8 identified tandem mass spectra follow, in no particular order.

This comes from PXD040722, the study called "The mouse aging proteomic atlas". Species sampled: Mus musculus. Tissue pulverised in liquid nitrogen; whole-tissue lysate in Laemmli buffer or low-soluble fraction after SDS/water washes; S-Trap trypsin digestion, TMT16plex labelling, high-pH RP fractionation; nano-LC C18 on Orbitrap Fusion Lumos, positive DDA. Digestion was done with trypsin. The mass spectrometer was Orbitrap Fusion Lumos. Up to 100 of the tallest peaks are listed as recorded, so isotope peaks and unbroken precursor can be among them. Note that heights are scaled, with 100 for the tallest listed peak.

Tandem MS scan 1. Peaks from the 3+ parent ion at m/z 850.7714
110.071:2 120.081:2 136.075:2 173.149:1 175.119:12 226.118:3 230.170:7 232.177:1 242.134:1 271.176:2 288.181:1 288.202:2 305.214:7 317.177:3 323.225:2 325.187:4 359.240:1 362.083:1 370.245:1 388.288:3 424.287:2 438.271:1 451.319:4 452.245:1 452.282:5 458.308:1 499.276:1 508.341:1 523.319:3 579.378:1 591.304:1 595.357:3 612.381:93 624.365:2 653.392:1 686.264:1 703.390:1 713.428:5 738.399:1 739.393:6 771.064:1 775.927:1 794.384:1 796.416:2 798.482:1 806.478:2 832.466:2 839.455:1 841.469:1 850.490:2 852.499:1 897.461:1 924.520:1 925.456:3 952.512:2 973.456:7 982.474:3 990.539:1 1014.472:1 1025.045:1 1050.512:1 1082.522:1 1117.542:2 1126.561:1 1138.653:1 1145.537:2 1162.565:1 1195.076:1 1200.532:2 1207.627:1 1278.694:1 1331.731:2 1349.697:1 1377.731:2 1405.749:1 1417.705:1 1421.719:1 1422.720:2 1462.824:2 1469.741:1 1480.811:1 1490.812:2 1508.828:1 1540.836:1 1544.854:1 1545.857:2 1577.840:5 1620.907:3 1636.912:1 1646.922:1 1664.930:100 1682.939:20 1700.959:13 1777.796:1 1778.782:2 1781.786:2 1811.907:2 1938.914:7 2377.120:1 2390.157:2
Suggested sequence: [+304.2071]-FATDGEGYK[+304.2071]PC[+45.9877]DPQVIR (prob. 0.90)
Species: Mus musculus
Explained peaks: 612.381 [y5], 175.119 [y1], 973.456 [y8], 1938.914 [b12], 305.214 [tag ion], 739.393 [b4], 452.282 [b1], 1577.840 [b9], 325.187 [internal PQV], 226.118 [internal PQ], 523.319 [b2], 925.456 [b6], 595.357 [y5-NH3], 982.474 [b7], 424.287 [a1], 1811.907 [y13], 120.081 [imm(F)], 1145.537 [b8], 1117.542 [a8], 288.202 [y2], 796.416 [b5], 271.176 [y2-NH3], 624.365 [b3], 136.075 [imm(Y)], 794.384 [internal K[+304.2071]PC[+45.9877]D], 438.271 [internal PQVI], 370.245 [y3-NH3], 653.392 [internal GYK[+304.2071]], 897.461 [a6], 1405.749 [y9], 362.083 [internal PC[+45.9877]D], 686.264 [internal PC[+45.9877]DPQV], 1082.522 [b14++]

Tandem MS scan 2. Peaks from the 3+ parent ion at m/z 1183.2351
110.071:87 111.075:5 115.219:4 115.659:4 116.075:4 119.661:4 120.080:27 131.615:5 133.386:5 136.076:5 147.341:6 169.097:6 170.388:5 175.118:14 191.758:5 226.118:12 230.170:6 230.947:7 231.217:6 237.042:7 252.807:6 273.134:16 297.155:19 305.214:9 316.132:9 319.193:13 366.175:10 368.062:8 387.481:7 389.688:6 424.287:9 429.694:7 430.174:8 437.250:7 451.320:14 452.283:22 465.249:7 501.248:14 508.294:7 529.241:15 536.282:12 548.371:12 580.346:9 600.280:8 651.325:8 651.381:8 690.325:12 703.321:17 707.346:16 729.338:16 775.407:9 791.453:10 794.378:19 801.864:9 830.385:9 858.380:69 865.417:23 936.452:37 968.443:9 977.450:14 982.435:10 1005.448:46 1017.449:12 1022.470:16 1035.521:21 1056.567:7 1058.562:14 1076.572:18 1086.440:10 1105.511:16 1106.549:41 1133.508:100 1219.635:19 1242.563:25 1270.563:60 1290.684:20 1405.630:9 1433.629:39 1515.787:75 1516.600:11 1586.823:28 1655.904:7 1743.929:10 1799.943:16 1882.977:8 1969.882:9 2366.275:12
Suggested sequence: [+304.2071]-FC[+45.9877]QEFQHYPAM[+15.9949]GGVAPQALAVAASGPGSSFR (prob. 0.90)
Species: Mus musculus
Explained peaks: 1133.508 [b6], 110.071 [imm(H)], 1515.787 [y16], 858.380 [b4], 1270.563 [b7], 1005.448 [b5], 1106.549 [y12], 1433.629 [b8], 936.452 [y10], 1586.823 [y17], 120.080 [imm(F)], 1242.563 [a7], 865.417 [y9], 452.283 [b1], 1035.521 [y11], 1290.684 [y14], 297.155 [internal APQ], 794.378 [y8], 1219.635 [y13], 729.338 [b3], 1799.943 [y20], 1105.511 [a6], 707.346 [y7], 529.241 [internal PAM[+15.9949]GGV], 175.118 [y1], 977.450 [a5], 690.325 [y7-NH3], 226.118 [internal PQ], 830.385 [a4], 316.132 [internal PAM[+15.9949]], 305.214 [tag ion], 1405.630 [a8], 424.287 [a1], 580.346 [internal PQALAV], 1882.977 [y21-CH4SO], 430.174 [internal PAM[+15.9949]GG], 169.097 [internal PA], 136.076 [imm(Y)], 111.075 [imm(H) M+1]

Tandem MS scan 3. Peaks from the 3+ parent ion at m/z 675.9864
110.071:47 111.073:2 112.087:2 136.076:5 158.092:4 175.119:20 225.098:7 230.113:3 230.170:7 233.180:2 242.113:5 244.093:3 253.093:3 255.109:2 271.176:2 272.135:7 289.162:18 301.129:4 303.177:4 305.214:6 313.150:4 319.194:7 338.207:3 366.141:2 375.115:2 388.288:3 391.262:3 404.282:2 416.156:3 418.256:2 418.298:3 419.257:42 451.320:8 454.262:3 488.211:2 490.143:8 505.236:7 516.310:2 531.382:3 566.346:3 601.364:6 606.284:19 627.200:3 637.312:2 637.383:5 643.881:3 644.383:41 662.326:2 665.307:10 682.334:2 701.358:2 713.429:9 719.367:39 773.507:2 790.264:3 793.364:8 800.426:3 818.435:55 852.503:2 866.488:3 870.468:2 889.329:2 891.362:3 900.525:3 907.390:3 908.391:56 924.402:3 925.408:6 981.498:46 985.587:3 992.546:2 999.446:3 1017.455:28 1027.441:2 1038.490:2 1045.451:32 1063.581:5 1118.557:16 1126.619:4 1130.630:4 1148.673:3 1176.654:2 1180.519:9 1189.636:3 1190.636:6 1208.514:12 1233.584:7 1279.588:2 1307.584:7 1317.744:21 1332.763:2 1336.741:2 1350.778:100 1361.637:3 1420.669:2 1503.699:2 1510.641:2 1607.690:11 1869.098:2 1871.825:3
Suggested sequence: [+304.2071]-NPC[+45.9877]QDHYVLTSENR (prob. 0.90)
Species: Mus musculus
Explained peaks: 908.391 [b5], 818.435 [y7], 110.071 [imm(H)], 981.498 [y8], 419.257 [b1], 719.367 [y6], 1045.451 [b6], 1017.455 [a6], 175.119 [y1], 606.284 [y5], 289.162 [y2], 1118.557 [y9], 1208.514 [b7], 1607.690 [y13], 665.307 [b3], 1180.519 [a7], 793.364 [b4], 490.143 [internal PC[+45.9877]QD], 1233.584 [y10], 225.098 [internal DH-CO], 1307.584 [b8], 505.236 [y4], 272.135 [y2-NH3], 305.214 [tag ion], 136.076 [imm(Y)], 301.129 [internal HY], 158.092 [y1-NH3], 244.093 [internal QD], 391.262 [a1], 891.362 [b5-NH3], 790.264 [internal PC[+45.9877]QDHY], 253.093 [internal DH], 416.156 [internal DHY], 800.426 [y7-H2O], 627.200 [internal PC[+45.9877]QDH], 1361.637 [y11], 1279.588 [a8], 701.358 [y6-H2O], 1510.641 [y12], 1503.699 [b10-H2O], 488.211 [y4-NH3], 375.115 [internal PC[+45.9877]Q], 1420.669 [b9], 637.312 [a3], 1027.441 [b6-H2O], 516.310 [b2], 112.087 [imm(R-NH3)], 111.073 [imm(H) M+1]

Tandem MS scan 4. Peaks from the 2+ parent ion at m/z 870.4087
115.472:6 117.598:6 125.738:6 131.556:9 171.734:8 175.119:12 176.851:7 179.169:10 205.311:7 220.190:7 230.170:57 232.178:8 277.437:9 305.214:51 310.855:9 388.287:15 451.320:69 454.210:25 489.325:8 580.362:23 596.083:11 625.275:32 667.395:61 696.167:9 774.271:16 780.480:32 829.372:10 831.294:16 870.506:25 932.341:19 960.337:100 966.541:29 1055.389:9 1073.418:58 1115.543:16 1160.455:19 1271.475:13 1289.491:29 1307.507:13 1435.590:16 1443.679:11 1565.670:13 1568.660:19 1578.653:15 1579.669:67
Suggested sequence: [+304.2071]-C[+45.9877]GNC[+45.9877]GEISEK[+304.2071] (prob. 0.90)
Species: Mus musculus
Explained peaks: 960.337 [b6], 451.320 [y1], 667.395 [y3], 1073.418 [b7], 305.214 [tag ion], 780.480 [y4], 625.275 [b3], 1289.491 [b9], 966.541 [y6], 454.210 [b1], 580.362 [y2], 1160.455 [b8], 932.341 [a6], 831.294 [b5], 1115.543 [y7], 774.271 [b4], 1271.475 [b9-H2O]

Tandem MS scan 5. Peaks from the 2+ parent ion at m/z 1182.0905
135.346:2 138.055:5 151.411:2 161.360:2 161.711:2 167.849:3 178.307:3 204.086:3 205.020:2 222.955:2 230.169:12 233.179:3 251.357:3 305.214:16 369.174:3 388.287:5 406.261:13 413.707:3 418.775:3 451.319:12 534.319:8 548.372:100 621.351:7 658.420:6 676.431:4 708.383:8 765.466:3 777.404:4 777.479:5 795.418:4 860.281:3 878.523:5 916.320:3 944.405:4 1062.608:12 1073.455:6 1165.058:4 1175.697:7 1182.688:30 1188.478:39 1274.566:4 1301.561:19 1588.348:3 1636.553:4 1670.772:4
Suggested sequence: [+304.2071]-TQSSSC[+45.9877]EDLPSTTQPK[+304.2071] (prob. 0.90)
Species: Mus musculus
Explained peaks: 548.372 [y2], 1188.478 [b8], 1301.561 [b9], 305.214 [tag ion], 406.261 [b1], 1062.608 [y7], 451.319 [y1], 534.319 [b2], 708.383 [b4], 1175.697 [y8], 621.351 [b3], 658.420 [y3-H2O], 1073.455 [b7], 878.523 [y5], 777.479 [y4], 676.431 [y3], 944.405 [b6], 777.404 [b5-H2O], 795.418 [b5]

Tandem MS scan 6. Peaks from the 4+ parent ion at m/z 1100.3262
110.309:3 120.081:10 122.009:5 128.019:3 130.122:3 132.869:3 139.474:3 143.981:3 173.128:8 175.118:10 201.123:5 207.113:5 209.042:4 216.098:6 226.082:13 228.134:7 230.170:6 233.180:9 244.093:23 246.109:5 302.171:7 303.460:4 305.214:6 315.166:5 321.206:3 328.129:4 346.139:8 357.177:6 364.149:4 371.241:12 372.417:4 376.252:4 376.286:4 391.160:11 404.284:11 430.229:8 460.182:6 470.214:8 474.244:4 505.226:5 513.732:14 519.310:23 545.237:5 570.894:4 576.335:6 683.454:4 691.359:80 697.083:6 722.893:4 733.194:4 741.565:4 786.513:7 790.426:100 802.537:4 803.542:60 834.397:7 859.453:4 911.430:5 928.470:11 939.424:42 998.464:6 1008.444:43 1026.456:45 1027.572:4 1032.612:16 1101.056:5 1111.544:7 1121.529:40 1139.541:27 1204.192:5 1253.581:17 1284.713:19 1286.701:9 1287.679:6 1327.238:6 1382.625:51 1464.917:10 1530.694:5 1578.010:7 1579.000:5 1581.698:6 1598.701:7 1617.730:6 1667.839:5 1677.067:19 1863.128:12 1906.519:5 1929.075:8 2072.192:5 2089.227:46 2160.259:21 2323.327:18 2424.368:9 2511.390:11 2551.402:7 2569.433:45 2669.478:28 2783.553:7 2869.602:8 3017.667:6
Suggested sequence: [+304.2071]-VDGDVC[+45.9877]SLNEFSITGSTYAPEGEVLK[+304.2071]NDK[+304.2071]PVR (prob. 0.90)
Species: Mus musculus
Explained peaks: 790.426 [b5], 691.359 [b4], 803.542 [y4], 1382.625 [b10], 2089.227 [y13], 1026.456 [b7], 1008.444 [b7-H2O], 939.424 [b6], 1121.529 [b8-H2O], 2669.478 [y19], 1139.541 [b8], 244.093 [internal NE], 519.310 [b2], 2160.259 [y14], 1677.067 [y9], 1284.713 [y18++], 2323.327 [y15], 1253.581 [b9], 1032.612 [y6], 226.082 [internal NE-H2O], 371.241 [y3], 1863.128 [y11], 391.160 [internal NEF], 404.284 [b1], 2511.390 [y17], 1464.917 [y7], 120.081 [imm(F)], 175.118 [y1], 2424.368 [y16], 2869.602 [y21], 346.139 [internal EFS-H2O], 173.128 [internal SL-CO], 228.134 [internal LN], 1578.010 [y8], 302.171 [internal SIT], 2551.402 [y18-NH3], 1111.544 [a8], 786.513 [y4-NH3], 357.177 [internal LNE], 697.083 [y13+++], 576.335 [b3], 305.214 [tag ion], 998.464 [a7], 216.098 [internal NE-CO], 911.430 [a6], 1579.000 [y8 M+1], 2072.192 [y13-NH3], 315.166 [internal SLN], 246.109 [internal TGS], 201.123 [internal SL], 376.286 [a1], 364.149 [internal EFS]

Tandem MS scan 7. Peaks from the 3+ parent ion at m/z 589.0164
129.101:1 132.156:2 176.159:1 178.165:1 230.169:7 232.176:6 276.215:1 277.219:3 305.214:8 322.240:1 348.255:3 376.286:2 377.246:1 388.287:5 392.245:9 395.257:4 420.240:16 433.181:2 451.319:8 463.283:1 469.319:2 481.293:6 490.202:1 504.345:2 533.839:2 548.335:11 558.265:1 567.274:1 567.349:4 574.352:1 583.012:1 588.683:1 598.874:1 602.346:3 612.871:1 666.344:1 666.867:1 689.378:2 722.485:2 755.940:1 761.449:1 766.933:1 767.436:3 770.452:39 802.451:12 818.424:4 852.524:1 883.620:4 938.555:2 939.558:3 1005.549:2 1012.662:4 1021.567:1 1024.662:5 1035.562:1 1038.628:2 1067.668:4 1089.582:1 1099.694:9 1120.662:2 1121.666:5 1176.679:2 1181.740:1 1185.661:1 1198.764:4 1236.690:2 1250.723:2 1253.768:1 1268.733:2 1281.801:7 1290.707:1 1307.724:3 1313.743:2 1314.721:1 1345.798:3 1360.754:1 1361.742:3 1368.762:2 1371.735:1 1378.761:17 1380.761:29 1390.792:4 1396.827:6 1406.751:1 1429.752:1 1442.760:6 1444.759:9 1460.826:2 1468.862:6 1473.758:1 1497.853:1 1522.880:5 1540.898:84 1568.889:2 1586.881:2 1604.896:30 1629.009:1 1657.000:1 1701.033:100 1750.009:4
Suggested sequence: [TMTpro]-DM[Oxidation]VSEK[TMTpro]K[TMTpro] (prob. 0.90)
Formula: C58[13C]21H136N12[15N]6O23S
Species: Mus musculus
Explained peaks: 420.240 [b1], 392.245 [a1], 1099.694 [y4], 451.319 [y1], 305.214 [tag ion], 1281.801 [y6-CH4SO], 1012.662 [y3], 1198.764 [y5], 818.424 [b5-CH4SO], 883.620 [y2], 1345.798 [y6], 602.346 [b3-CH4SO], 1250.723 [b6-CH4SO], 689.378 [b4-CH4SO], 1181.740 [y5-NH3], 583.012 [precursor-H2O+++], 666.344 [b3], 567.274 [b2], 1314.721 [b6]

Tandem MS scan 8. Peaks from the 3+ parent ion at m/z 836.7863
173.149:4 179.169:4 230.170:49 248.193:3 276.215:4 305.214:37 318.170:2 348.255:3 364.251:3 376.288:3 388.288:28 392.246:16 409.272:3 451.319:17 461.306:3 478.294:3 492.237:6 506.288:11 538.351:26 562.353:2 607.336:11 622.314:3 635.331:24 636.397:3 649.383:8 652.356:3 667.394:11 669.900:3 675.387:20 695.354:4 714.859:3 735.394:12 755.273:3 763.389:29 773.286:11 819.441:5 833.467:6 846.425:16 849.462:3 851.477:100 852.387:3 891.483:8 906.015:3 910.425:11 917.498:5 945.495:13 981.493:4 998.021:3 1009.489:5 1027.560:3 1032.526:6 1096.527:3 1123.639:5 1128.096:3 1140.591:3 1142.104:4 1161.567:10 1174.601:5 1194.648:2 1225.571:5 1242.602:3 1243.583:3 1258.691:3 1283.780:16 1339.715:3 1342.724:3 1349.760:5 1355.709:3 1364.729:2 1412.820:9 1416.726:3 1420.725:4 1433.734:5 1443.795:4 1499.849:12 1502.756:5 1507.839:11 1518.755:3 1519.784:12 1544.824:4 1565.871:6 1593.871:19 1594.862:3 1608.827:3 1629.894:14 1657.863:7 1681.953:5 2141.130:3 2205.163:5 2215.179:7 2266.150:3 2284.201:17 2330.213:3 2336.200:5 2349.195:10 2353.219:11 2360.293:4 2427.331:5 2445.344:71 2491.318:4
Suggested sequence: [TMTpro]-SNEQM[Oxidation]VSEK[TMTpro]PSESK[TMTpro] (prob. 0.99)
Formula: C87[13C]21H181N21[15N]6O37S
Species: Mus musculus
Explained peaks: 851.477 [y5], 305.214 [tag ion], 763.389 [b4], 538.351 [y2], 635.331 [b3], 1593.871 [b9-CH4SO], 451.319 [y1], 846.425 [b5-CH4SO], 392.246 [b1], 1283.780 [y6], 945.495 [b6-CH4SO], 1499.849 [y8], 735.394 [a4], 667.394 [y3], 607.336 [a3], 506.288 [b2], 910.425 [b5], 1161.567 [b8-CH4SO], 1412.820 [y7], 649.383 [y3-H2O], 1657.863 [b9], 1032.526 [b7-CH4SO], 833.467 [y5-H2O], 1681.953 [y10-CH4SO], 1009.489 [b6], 1225.571 [b8], 981.493 [a6], 1594.862 [b9-CH4SO M+1], 364.251 [a1], 1096.527 [b7], 478.294 [a2]